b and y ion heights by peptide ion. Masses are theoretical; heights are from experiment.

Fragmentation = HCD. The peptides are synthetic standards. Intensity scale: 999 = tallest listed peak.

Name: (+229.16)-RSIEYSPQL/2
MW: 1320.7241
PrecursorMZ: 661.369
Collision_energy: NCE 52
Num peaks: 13
132.10 180 y1
260.16 100 y2
357.21 100 y3
358.22 999 b4²⁺
386.27 400 b1
439.75 120 b5²⁺
473.30 190 b2
483.27 40 b6²⁺
531.79 10 b7²⁺
586.39 150 b3
715.43 559 b4
878.49 80 b5
965.53 10 b6

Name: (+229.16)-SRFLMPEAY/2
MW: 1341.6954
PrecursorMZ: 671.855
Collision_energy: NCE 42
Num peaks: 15
182.08 999 y1
253.12 214 y2
317.20 57 b1
367.23 428 b4²⁺
382.16 43 y3
432.75 285 b5²⁺
473.30 243 b2
479.21 214 y4
481.28 371 b6²⁺
545.80 542 b7²⁺
581.32 114 b8²⁺
620.37 257 b3
733.46 457 b4
864.50 414 b5
1090.59 285 b7

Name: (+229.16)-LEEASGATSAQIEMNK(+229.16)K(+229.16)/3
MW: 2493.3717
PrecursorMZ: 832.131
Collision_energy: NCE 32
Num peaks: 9
343.25 500 b1
376.28 999 y1
472.30 500 b2
489.81 500 y4²⁺
601.34 500 b3
887.47 500 b7
947.53 500 y14²⁺
1076.57 500 y16²⁺
1107.66 500 y5

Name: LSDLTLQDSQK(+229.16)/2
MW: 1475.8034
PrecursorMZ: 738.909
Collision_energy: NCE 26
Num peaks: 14
316.15 260 b3
376.28 410 y1
429.23 100 b4
504.33 120 y2
530.28 310 b5
591.37 380 y3
643.37 90 b6
682.37 60 y10²⁺
706.39 769 y4
771.42 90 b7
834.45 999 y5
886.45 100 b8
947.54 649 y6
1048.58 440 y7

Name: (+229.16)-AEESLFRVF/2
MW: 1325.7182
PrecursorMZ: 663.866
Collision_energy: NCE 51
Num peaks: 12
166.09 130 y1
265.15 40 y2
301.21 310 b1
421.26 60 y3
430.25 519 b2
559.29 899 b3
568.32 40 y4
646.32 999 b4
759.41 180 b5
768.44 50 y6
897.48 30 y7
906.48 30 b6

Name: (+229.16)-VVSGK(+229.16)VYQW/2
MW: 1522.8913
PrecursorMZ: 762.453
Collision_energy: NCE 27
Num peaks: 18
329.24 310 b1
333.16 30 y2
428.31 190 b2
465.31 90 b5²⁺
496.22 20 y3
514.85 240 b6²⁺
515.34 140 b3
572.36 10 b4
596.38 370 b7²⁺
598.34 10 y8²⁺
660.41 999 b8²⁺
929.62 20 b5
952.55 20 y5
1009.57 60 y6
1028.69 40 b6
1096.60 140 y7
1191.75 40 b7
1195.67 230 y8

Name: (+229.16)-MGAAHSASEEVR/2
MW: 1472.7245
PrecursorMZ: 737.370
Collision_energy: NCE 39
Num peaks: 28
175.12 719 y1
274.19 999 y2
361.21 310 b1
392.70 320 b6²⁺
403.23 210 y3
418.23 290 b2
428.22 150 b7²⁺
471.74 170 b8²⁺
489.27 519 b3
536.26 230 b9²⁺
557.27 20 y11²⁺
560.31 699 b4
600.78 340 b10²⁺
619.30 90 y5
650.31 60 b11²⁺
690.34 120 y6
697.37 270 b5
777.37 310 y7
784.40 170 b6
855.43 100 b7
914.43 290 y8
942.47 40 b8
985.47 160 y9
1056.51 70 y10
1071.51 120 b9
1113.53 360 y11
1200.55 180 b10
1299.62 170 b11